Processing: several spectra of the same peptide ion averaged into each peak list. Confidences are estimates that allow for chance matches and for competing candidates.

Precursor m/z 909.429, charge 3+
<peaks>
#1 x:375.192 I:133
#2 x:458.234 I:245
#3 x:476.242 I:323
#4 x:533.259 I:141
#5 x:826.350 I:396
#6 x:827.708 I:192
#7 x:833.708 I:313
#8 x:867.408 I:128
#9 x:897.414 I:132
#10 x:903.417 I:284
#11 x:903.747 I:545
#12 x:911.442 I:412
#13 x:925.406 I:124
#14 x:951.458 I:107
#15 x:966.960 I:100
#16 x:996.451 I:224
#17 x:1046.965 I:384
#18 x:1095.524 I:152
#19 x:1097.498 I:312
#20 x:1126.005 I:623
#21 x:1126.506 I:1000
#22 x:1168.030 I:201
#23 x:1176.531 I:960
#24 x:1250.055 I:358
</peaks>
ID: AGVFTGTC(cam)TTNLDHGVVAVGYGTEN(deam)GK
ID confidence: 0.90
Elemental formula: C116H180N32O42S; Backbone bonds with an ion: 10 of 26
Peak labels:
<peaks>
#1 x:375.192 I:133 assignment:b4+
#2 x:458.234 I:245 assignment:b5-H2O+
#3 x:476.242 I:323 assignment:b5+
#4 x:533.259 I:141 assignment:b6+
#5 x:826.350 I:396 assignment:y8+
#6 x:827.708 I:192 assignment:n/a
#7 x:833.708 I:313 assignment:y24+++
#8 x:867.408 I:128 assignment:n/a
#9 x:897.414 I:132 assignment:n/a
#10 x:903.417 I:284 assignment:p-H2O+++
#11 x:903.747 I:545 assignment:p-NH3+++
#12 x:911.442 I:412 assignment:n/a
#13 x:925.406 I:124 assignment:y9+
#14 x:951.458 I:107 assignment:n/a
#15 x:966.960 I:100 assignment:y19++
#16 x:996.451 I:224 assignment:b10+
#17 x:1046.965 I:384 assignment:y20++
#18 x:1095.524 I:152 assignment:y11+
#19 x:1097.498 I:312 assignment:y21++
#20 x:1126.005 I:623 assignment:y22++
#21 x:1126.506 I:1000 assignment:y22++ isotope
#22 x:1168.030 I:201 assignment:y23-NH3++
#23 x:1176.531 I:960 assignment:y23++
#24 x:1250.055 I:358 assignment:y24++
</peaks>

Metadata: The sample comes from Zea mays. The spectra were recorded with CID fragmentation.